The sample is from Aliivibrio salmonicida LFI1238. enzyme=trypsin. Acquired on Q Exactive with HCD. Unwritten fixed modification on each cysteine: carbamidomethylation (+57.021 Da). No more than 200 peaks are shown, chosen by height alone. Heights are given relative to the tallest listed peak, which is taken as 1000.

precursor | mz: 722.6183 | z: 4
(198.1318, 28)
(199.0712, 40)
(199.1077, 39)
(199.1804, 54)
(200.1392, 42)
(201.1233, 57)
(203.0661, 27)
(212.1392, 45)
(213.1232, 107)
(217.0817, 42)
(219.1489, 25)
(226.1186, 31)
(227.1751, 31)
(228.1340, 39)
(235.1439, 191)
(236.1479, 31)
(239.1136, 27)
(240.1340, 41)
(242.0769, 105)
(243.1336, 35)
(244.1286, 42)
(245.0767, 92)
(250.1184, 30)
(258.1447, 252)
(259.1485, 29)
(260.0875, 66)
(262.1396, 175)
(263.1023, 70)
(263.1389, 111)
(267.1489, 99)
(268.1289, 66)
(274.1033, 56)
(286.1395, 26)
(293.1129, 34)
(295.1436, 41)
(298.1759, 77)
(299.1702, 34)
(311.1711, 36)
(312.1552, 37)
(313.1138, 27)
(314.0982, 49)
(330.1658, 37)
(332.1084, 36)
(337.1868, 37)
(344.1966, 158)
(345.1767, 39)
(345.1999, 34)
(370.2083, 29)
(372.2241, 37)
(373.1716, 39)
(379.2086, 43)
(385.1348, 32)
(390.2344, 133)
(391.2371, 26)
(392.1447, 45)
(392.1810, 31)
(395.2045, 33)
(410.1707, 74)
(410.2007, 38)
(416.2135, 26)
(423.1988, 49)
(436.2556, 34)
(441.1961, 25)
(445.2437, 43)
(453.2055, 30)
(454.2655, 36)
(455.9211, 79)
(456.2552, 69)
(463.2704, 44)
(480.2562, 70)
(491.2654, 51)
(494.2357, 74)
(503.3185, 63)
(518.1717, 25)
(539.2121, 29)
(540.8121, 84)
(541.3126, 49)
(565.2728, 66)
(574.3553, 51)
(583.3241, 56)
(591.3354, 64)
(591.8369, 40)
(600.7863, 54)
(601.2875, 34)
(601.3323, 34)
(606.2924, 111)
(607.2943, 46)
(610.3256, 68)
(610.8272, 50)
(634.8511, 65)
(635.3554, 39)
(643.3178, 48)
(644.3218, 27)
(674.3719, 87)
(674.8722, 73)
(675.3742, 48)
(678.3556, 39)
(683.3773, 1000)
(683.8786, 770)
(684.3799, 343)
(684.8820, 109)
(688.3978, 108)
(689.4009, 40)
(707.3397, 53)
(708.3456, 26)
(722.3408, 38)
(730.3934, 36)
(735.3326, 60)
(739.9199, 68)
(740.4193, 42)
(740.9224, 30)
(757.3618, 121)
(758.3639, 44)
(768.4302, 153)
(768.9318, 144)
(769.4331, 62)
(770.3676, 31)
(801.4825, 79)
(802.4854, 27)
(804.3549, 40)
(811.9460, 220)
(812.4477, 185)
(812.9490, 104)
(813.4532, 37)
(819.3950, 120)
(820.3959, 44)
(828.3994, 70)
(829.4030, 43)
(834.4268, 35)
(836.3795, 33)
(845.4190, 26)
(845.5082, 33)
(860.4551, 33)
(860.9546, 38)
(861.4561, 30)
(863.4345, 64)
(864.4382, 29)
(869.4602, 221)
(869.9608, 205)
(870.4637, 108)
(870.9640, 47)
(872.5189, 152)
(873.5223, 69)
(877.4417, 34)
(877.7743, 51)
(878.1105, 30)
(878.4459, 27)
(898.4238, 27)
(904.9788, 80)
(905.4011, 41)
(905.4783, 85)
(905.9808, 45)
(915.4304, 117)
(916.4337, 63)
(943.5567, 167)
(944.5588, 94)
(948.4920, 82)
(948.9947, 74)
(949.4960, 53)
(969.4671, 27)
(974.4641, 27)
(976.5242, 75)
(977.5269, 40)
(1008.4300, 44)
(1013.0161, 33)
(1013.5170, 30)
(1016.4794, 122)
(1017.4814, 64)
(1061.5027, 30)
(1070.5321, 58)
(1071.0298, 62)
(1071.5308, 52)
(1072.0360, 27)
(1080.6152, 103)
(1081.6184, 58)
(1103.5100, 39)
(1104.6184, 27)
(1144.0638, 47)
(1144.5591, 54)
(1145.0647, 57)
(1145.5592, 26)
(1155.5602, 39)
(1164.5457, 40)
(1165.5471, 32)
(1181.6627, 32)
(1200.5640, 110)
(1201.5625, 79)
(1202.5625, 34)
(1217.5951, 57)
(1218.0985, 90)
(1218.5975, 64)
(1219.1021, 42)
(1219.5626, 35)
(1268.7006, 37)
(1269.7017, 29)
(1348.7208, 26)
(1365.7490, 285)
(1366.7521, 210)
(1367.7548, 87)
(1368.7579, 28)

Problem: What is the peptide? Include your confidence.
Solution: GVTPVFFDESADSGLPSTHAAINALKDK
Confidence: near certain, 99%

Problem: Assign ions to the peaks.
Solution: 262.14 y2, 390.23 y3, 503.32 y4, 574.36 y5, 688.40 y6, 801.48 y7, 872.52 y8, 943.56 y9, 1080.62 y10, 540.81 y10 2+, 1181.66 y11, 591.34 y11 2+, 1268.70 y12, 634.85 y12 2+, 1365.75 y13, 683.38 y13 2+, 455.92 y13 3+, 739.92 y14 2+, 768.43 y15 2+, 811.95 y16 2+, 869.46 y17 2+, 904.98 y18 2+, 948.49 y19 2+, 1013.02 y20 2+, 1070.53 y21 2+, 1144.06 y22 2+, 1217.60 y23 2+, 877.44 y25 3+, 258.14 b3, 454.27 b5, 601.33 b6, 863.43 b8, 244.13 y2-H2O, 372.22 y3-H2O, 1348.72 y13-NH3, 674.37 y13-H2O 2+, 860.46 y17-H2O 2+, 240.13 b3-H2O, 337.19 b4-H2O, 436.26 b5-H2O, 583.32 b6-H2O, 730.39 b7-H2O, 845.42 b8-H2O, 974.46 b9-H2O, 1061.50 b10-H2O, 199.07 internal ES-H2O, 199.11 internal TP, 200.14 internal IN-CO, 201.12 internal VT, 203.07 internal DS, 217.08 internal ES, 228.13 internal IN, 239.11 internal TH, 242.08 internal DSG-H2O, 245.08 internal DE, 260.09 internal DSG, 263.10 internal FD, 267.15 internal FF-CO, 268.13 internal PST-H2O, 274.10 internal SAD, 286.14 internal PST, 295.14 internal FF, 298.18 internal VTP, 299.17 internal AIN, 314.10 internal DES-H2O, 332.11 internal DES, 344.20 internal PVF, 370.21 internal AAIN, 373.17 internal DSGL, 392.14 internal FDE, 410.17 internal FFD, 423.20 internal PSTH, 445.24 internal TPVF, 491.27 internal PVFF, 494.24 internal PSTHA, 539.21 internal FFDE, 565.27 internal PSTHAA, 606.29 internal PVFFD, 735.33 internal PVFFDE, 259.15 b3 isotope, 345.20 internal PVF isotope, 391.24 y3 isotope, 456.26 y13 3+ isotope, 541.31 y10 2+ isotope, 591.84 y11 2+ isotope, 607.29 internal PVFFD isotope, 635.36 y12 2+ isotope, 674.87 y13-H2O 2+ isotope, 675.37 y13-H2O 2+ 2nd isotope, 683.88 y13 2+ isotope, 684.38 y13 2+ 2nd isotope, 684.88 y13 2+ 3rd isotope, 689.40 y6 isotope, 740.42 y14 2+ isotope, 740.92 y14 2+ 2nd isotope, 768.93 y15 2+ isotope, 769.43 y15 2+ 2nd isotope, 802.49 y7 isotope, 812.45 y16 2+ isotope, 812.95 y16 2+ 2nd isotope, 813.45 y16 2+ 3rd isotope, 860.95 y17-H2O 2+ isotope, 861.46 y17-H2O 2+ 2nd isotope, 864.44 b8 isotope, 869.96 y17 2+ isotope, 870.46 y17 2+ 2nd isotope, 870.96 y17 2+ 3rd isotope, 873.52 y8 isotope, 877.77 y25 3+ isotope, 878.11 y25 3+ 2nd isotope, 878.45 y25 3+ 3rd isotope, 905.48 y18 2+ isotope, 905.98 y18 2+ 2nd isotope, 944.56 y9 isotope, 948.99 y19 2+ isotope, 949.50 y19 2+ 2nd isotope, 1013.52 y20 2+ isotope, 1071.03 y21 2+ isotope, 1071.53 y21 2+ 2nd isotope, 1072.04 y21 2+ 3rd isotope, 1081.62 y10 isotope, 1144.56 y22 2+ isotope, 1145.06 y22 2+ 2nd isotope, 1145.56 y22 2+ 3rd isotope, 1218.10 y23 2+ isotope, 1218.60 y23 2+ 2nd isotope, 1219.10 y23 2+ 3rd isotope, 1269.70 y12 isotope, 1366.75 y13 isotope, 1367.75 y13 2nd isotope, 1368.76 y13 3rd isotope

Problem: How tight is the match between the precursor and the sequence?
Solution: The deviation from the calculated m/z of 722.6173 is +1.4 ppm.

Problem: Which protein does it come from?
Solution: Pyruvate kinase (pykA, B6ERK0), residues 422 to 449.